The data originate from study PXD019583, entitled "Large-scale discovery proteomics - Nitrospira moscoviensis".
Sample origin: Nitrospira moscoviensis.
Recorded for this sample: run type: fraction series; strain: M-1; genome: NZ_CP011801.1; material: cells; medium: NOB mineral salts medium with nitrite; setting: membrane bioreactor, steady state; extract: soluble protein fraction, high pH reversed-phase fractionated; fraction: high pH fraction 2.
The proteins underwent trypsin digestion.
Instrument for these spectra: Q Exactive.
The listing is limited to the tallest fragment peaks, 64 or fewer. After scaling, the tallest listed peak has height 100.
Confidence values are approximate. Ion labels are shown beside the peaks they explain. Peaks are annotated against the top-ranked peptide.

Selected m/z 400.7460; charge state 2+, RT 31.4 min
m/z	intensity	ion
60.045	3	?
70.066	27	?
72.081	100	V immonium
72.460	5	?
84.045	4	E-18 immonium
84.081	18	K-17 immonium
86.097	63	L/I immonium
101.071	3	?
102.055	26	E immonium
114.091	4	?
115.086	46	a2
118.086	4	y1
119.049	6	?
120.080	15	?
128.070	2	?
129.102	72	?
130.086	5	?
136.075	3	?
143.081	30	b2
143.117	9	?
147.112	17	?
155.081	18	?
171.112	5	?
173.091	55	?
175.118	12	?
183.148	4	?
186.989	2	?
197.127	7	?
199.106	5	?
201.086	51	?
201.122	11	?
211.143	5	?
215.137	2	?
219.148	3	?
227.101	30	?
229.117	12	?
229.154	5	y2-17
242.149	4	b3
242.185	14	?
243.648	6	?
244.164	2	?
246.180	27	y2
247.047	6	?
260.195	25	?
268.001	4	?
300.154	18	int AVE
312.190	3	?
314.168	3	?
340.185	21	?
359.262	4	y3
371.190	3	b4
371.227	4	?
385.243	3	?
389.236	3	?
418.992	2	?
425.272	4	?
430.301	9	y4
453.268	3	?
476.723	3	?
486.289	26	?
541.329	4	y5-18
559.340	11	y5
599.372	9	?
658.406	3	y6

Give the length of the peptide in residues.
Number of residues: 8.

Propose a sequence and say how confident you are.
AAVEALKV
Match confidence: 0.99
Looks chimeric with: AELPEIK, charge 2, m/z 400.23; its peaks: y1 147.112, b2 201.086, y2 260.195, b3 314.168, y3 389.236, y4 486.289, y5 599.372